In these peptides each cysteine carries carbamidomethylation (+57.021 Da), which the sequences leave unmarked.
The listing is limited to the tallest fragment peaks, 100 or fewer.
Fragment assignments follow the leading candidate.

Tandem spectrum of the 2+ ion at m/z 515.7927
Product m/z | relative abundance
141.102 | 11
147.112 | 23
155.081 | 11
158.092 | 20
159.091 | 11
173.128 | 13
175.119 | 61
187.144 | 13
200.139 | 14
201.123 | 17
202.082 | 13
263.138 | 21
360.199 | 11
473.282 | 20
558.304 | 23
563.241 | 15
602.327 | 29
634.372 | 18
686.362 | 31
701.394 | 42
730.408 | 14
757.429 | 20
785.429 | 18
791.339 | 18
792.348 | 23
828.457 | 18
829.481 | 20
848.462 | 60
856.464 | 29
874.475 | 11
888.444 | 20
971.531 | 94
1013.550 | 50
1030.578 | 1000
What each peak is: 158.09 (y_1-NH3), 175.12 (y_1), 473.28 (y_4), 558.30 (b_4), 602.33 (y_5), 686.36 (b_5), 701.39 (y_6), 757.43 (a_6), 785.43 (b_6), 848.46 (y_7), 856.46 (b_7), 1030.58 (precursor)
Sequence: (+26.02)-RFVEQVAR
Conf.: 80%
Competing matches: something else, probability 20%
Measured neutral mass: 1029.571 Da

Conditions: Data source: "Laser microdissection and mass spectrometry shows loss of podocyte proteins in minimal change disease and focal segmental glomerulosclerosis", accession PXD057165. The sample was prepared from Homo sapiens. Experimental condition: material: kidney glomeruli (laser-microdissected, FFPE biopsy); clinical group: membranous nephropathy. The sample was digested using trypsin. MS instrument: Q Exactive.